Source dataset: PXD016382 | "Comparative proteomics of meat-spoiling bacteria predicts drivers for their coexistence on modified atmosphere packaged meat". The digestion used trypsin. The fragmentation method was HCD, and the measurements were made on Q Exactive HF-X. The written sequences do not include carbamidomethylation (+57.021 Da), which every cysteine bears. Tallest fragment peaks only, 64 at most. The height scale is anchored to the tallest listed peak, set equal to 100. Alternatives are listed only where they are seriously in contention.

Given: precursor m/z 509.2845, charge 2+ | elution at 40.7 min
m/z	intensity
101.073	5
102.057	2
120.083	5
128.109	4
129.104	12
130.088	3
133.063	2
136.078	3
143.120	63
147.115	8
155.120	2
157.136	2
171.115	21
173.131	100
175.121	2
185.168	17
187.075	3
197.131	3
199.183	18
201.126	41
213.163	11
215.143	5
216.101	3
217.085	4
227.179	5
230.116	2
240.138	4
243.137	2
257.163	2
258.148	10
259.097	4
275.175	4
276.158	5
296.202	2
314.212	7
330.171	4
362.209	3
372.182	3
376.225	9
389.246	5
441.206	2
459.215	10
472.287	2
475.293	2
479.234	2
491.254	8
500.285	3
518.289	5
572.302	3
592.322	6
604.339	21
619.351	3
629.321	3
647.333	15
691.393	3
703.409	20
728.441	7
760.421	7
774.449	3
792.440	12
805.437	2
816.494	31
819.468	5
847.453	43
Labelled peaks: 143.12 [a2] | 847.45 [y7] | 171.12 [b2] | 647.33 [y5] | 129.10 [y1-H2O] | 459.22 [SIEE internal] | 258.15 [b3] | 147.12 [y1] | 760.42 [y6] | 276.16 [y2] | 389.25 [y3] | 518.29 [y4] | 330.17 [SIE internal] | 240.14 [b3-H2O] | 372.18 [IEE internal] | 130.09 [y1-NH3] | 500.29 [b5] | 629.32 [b6] | 102.06 [imm E]
Candidates, best first:
1. AVSIEEIEK: 0.99
PTMs: none | Elemental formula: C44H76N10O17 | Theoretical neutral mass: 1016.5390 Da | Precursor error: +15.2 ppm | Backbone bonds with an ion: 7 of 8 | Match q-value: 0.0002 | From protein: Ribonuclease R (rnr, A0A1D2JW07) | Residues: 22-30 | Taxon: Brochothrix thermosphacta | Precursor neutral mass: 1016.554 Da | Residues the ladder does not order: A1-V2
Another precursor seems to contribute: TVIVLDTQK/2 at m/z 508.81, with 201.13 [b2] | 275.18 [y2] | 314.21 [b3] | 376.23 [y3] | 491.25 [y4] | 604.34 [y5] | 703.41 [y6] | 816.49 [y7]